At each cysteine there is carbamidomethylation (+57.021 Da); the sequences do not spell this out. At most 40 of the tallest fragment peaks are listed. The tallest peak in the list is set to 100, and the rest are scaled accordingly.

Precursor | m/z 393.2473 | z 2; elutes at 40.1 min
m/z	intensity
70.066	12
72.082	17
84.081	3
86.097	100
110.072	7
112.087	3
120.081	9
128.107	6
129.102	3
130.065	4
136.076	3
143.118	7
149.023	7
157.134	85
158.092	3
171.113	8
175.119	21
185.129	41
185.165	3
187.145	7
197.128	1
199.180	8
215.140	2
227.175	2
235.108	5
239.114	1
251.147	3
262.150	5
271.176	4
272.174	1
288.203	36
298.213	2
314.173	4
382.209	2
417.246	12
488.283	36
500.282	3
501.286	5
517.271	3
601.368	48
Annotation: 175.119 (y1 +R), 288.203 (y2 +L), 417.246 (y3 +E), 488.283 (y4 +A), 601.368 (y5 +L), 185.129 (b2 +AL), 298.213 (b3 +L), 158.092 (y1-NH3), 271.176 (y2-NH3), 157.134 (a2), 199.180 (int. LL-CO), 227.175 (int. LL), 314.173 (int. LAE), 86.097 (immonium L/I), 112.087 (immonium R-NH3)
ID: ALLAELR
Est. probability: 0.99
Alternative assignments: none close
Modified residues: none; Formula: C35H64N10O10; Order not shown by the fragments: A1-L2

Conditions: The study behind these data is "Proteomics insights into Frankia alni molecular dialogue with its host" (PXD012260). The material is from Frankia alni ACN14a. Sample conditions: strain: ACN14a. Peptides were generated by digestion with trypsin. The instrument in this experiment was Q Exactive.